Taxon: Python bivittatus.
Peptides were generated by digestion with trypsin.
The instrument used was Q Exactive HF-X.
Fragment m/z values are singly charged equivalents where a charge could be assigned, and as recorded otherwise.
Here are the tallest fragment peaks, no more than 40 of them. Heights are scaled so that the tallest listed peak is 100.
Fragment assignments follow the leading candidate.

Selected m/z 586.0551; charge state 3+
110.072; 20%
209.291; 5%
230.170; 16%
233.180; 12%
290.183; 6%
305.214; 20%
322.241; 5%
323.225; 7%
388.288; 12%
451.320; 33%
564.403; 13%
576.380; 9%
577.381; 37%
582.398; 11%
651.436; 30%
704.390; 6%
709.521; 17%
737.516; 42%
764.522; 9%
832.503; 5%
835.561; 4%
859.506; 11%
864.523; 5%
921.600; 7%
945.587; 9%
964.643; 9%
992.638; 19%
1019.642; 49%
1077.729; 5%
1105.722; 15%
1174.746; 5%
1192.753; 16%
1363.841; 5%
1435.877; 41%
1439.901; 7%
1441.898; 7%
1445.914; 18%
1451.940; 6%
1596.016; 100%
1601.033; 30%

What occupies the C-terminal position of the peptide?
Lysine, K.

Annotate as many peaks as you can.
1019.642 [y7], 737.516 [b1], 451.320 [y1], 651.436 [y3], 305.214 [tag ion], 992.638 [b4], 709.521 [a1], 1192.753 [b6], 1105.722 [b5], 564.403 [y2], 964.643 [a4], 764.522 [y4], 921.600 [b3], 1077.729 [a5], 1174.746 [b6-H2O], 835.561 [y5]

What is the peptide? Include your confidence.
[+304.2071]-K[+304.2071]PSAISIK[+304.2071]
Estimated probability: 99%